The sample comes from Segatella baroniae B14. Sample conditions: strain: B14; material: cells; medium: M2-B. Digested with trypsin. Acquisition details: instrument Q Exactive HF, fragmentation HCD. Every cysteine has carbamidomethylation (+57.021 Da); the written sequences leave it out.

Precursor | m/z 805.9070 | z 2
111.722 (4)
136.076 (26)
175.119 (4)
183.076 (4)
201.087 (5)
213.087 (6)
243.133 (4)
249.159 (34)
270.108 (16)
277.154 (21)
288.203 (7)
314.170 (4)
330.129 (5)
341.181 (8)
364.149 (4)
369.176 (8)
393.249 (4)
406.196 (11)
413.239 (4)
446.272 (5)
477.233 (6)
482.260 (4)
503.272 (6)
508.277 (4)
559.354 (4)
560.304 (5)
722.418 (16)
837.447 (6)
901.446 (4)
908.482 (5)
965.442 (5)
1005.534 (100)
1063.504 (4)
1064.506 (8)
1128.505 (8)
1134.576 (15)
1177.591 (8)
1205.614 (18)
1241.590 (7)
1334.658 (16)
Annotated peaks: 175.12 (y1 +R); 446.27 (y4 +TVA); 559.35 (y5 +I); 722.42 (y6 +Y); 837.45 (y7 +D); 908.48 (y8 +A); 1005.53 (y9 +P); 503.27 (y9^2); 1134.58 (y10 +E); 1205.61 (y11 +A); 1334.66 (y12 +E); 277.15 (b2 +YL); 406.20 (b3 +E); 477.23 (b4 +A); 249.16 (a2); 183.08 (int(EA-H2O)); 201.09 (int(EA)); 243.13 (int(LE)); 314.17 (int(LEA)); 330.13 (int(EAE)); 369.18 (int(AEPA)); 136.08 (imm Y)
Interpretation: YLEAEPADYITVAR, probability 0.99
Theoretical neutral mass: 1609.7988 Da; Explained intensity: 74%; Bonds covered: 10 of 13; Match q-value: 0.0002; Order not shown by the fragments: Y1-L2, T11-A13